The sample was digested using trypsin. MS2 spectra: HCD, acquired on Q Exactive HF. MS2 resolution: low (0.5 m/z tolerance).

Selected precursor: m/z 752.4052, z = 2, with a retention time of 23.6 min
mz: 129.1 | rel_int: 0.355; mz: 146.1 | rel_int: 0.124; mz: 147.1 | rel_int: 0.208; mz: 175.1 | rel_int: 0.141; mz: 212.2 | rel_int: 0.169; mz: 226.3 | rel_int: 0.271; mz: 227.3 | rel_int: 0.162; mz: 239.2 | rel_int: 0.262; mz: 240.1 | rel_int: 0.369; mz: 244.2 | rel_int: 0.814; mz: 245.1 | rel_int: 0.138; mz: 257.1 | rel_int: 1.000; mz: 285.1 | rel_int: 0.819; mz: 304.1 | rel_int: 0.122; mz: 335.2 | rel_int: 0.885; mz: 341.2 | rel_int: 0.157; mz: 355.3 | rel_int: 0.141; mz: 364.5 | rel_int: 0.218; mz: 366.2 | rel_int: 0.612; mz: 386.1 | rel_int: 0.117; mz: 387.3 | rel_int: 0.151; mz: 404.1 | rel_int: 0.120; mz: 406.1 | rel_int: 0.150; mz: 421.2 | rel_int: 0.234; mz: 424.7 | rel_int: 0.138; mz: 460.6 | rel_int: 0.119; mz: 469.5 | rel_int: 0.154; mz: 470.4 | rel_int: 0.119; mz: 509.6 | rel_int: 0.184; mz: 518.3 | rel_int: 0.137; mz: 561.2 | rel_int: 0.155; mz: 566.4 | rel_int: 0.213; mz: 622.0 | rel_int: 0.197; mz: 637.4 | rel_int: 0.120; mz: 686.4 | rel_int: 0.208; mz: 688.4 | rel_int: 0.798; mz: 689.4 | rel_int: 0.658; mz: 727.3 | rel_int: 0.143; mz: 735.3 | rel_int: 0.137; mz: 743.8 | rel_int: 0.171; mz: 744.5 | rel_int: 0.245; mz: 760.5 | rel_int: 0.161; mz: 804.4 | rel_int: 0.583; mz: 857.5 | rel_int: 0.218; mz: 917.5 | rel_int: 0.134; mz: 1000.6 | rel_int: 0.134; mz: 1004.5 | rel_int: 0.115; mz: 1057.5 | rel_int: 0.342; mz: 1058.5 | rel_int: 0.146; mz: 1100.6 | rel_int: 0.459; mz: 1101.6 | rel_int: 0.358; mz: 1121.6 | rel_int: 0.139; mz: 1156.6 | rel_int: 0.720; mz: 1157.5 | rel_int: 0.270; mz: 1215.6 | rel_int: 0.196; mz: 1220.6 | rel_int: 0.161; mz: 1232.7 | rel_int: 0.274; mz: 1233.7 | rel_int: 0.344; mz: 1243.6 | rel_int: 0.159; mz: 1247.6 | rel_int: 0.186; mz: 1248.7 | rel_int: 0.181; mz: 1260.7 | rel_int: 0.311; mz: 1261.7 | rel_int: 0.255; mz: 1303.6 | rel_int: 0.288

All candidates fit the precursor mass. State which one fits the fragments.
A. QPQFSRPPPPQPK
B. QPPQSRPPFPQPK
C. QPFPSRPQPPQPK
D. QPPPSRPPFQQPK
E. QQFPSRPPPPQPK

E = QQFPSRPPPPQPK. b and y ions that find a matching peak: 11 for A, 9 for B, 10 for C, 11 for D and 14 for E.

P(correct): 0.99
Annotated peaks:
129.1 → y1-H2O
147.1 → y1
239.2 → b2-H2O
240.1 → b2-NH3
244.2 → y2
257.1 → b2
355.3 → y3-NH3
386.1 → b3-H2O
387.3 → b3-NH3
404.1 → b3
421.2 → b7++
518.3 → b9++
566.4 → y5
688.4 → y12++
727.3 → b6-NH3
760.5 → y7
1100.6 → y10
1101.6 → y10 M+1
1232.7 → a11
1243.6 → b11-NH3
1247.6 → y11
1248.7 → y11 M+1
1260.7 → b11
1261.7 → b11 M+1